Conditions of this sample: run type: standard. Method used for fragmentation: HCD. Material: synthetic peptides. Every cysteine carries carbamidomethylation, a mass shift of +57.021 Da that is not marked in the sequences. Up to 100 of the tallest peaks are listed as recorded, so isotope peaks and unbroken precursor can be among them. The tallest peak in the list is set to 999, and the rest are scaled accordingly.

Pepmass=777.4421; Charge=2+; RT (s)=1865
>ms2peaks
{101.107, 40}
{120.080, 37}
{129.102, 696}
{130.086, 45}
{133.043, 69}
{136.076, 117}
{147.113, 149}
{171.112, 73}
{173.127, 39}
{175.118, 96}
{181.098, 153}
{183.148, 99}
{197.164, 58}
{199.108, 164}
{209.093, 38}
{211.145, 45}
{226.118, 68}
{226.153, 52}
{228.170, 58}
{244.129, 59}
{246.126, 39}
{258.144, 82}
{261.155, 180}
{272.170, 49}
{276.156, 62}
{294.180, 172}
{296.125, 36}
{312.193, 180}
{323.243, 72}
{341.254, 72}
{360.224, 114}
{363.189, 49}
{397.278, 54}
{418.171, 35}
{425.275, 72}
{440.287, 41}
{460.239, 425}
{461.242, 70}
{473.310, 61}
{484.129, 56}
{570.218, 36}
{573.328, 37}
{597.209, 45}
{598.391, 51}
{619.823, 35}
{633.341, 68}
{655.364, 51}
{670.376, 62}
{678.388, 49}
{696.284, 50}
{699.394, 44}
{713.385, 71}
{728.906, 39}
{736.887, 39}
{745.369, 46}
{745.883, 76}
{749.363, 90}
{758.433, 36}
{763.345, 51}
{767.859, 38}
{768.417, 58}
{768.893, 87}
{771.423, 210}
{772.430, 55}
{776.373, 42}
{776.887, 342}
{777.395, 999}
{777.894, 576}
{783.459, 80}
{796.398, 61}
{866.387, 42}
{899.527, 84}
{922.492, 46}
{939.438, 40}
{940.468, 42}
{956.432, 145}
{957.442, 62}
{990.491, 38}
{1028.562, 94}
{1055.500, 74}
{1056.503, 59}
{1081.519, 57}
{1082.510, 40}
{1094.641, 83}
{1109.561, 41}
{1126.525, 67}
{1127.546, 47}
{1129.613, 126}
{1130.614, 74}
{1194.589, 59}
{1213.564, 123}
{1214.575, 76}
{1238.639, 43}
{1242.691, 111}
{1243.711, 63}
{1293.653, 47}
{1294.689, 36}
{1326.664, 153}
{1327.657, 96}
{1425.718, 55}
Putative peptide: PTILTEKPTIPSEK
Confidence: almost certain, 99%
PTMs: none | Calculated mass: 1552.8712 Da | Matched intensity: 37% | Bond coverage: 12 of 13 | Observed mass: 1552.870 Da | Residues whose order the peaks leave open: P8-T9
Annotated peaks:
101.107: imm. K
129.102: y1-H2O
130.086: y1-NH3
147.113: y1
171.112: a2
181.098: b2-H2O
199.108: b2
258.144: y2-H2O
276.156: y2
294.180: b3-H2O
312.193: b3
363.189: y3
397.278: a4
425.275: b4
440.287: internal KPTI
460.239: y4
461.242: y4 isotope
573.328: y5
655.364: b6
678.388: y12++
728.906: y13++
771.423: y7
772.430: y7 isotope
783.459: b7
899.527: y8
1028.562: y9
1094.641: b10
1129.613: y10
1130.614: y10 isotope
1242.691: y11